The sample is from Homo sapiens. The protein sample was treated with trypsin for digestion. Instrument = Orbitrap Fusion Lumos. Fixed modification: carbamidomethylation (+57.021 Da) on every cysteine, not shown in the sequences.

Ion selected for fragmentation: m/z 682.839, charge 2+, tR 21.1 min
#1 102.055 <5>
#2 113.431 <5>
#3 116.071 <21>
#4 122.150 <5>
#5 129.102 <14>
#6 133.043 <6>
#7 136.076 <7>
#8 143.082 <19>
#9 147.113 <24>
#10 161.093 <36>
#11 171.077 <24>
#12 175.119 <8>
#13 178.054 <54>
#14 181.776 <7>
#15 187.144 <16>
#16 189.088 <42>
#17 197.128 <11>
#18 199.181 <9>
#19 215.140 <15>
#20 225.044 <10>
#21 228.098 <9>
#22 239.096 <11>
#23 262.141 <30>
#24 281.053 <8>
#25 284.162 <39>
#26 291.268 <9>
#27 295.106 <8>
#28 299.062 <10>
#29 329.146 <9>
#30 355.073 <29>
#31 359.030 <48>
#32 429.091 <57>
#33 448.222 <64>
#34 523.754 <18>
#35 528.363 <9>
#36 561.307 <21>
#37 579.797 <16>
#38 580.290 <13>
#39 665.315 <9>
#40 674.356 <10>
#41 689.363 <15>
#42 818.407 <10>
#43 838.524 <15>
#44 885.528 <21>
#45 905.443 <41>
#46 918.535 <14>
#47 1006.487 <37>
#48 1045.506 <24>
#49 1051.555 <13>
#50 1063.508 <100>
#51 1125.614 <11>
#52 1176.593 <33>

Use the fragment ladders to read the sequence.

Since the precursor at m/z 682.839 has charge 2+, its neutral mass is 1363.663 Da.

The y ions, taken from the C-terminus, build up from water plus a proton (19.018):
y1 147.113: +128.095 = K
y2 262.141: +115.028 = D
y3 448.222: +186.081 = W
y4 561.307: +113.085 = L/I
y5 689.363: +128.056 = Q
y6 818.407: +129.044 = E
y7 905.443: +87.036 = S
y8 1006.487: +101.044 = T
y9 1063.508: +57.021 = G
y10 1176.593: +113.085 = L/I
From the last y ion to the whole peptide (MH+): 188.08 = a gap, perhaps G + M, or S + T

Partial sequence: {188.08}LGTSEQLWDK. L = Leu or Ile.

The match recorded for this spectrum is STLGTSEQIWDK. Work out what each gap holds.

188.08: ST, 188.080 by calculation
The peptide's calculated mass is 1363.662 Da.

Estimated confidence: 0.99
Interpreted peaks:
  102.055 immonium E
  129.102 y1-H2O
  147.113 y1
  161.093 a2
  171.077 b2-H2O
  187.144 int TL-CO
  189.088 b2
  197.128 int TL-H2O
  215.140 int TL
  262.141 y2
  284.162 b3-H2O
  448.222 y3
  561.307 y4
  579.797 y10-H2O 2+
  580.290 y10-NH3 2+
  689.363 y5
  818.407 y6
  905.443 y7
  1006.487 y8
  1045.506 y9-H2O
  1063.508 y9
  1176.593 y10